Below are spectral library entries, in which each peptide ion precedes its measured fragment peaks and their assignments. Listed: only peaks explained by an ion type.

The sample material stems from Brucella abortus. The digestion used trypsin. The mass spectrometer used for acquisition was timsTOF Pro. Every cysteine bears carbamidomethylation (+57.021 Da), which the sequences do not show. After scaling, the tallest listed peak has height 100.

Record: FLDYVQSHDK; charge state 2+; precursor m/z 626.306
251.102,12.5 int DY-CO
261.159,12.0 b2
279.098,10.1 int DY
376.187,31.8 b3
378.165,7.9 int DYV
399.199,17.5 y3
486.231,35.2 y4
552.774,12.5 y9 2+
553.254,20.4 b9 2+
597.260,28.3 y5-NH3
614.291,30.2 y5
620.315,7.0 b5-H2O
713.358,73.0 y6
876.416,12.1 y7
991.446,100.0 y8
1251.607,42.8 precursor
ID confidence: 99%

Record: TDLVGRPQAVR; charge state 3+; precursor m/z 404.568
313.199,8.8 int VGR
328.200,4.7 y3-NH3
441.768,62.9 y8 2+
546.824,6.4 y10-H2O 2+
547.328,8.0 y10-H2O 2+ 13C
570.336,66.7 y5
766.433,43.3 y7-NH3
783.460,72.1 y7
865.495,14.5 y8-NH3
995.614,100.0 y9
ID confidence: 99%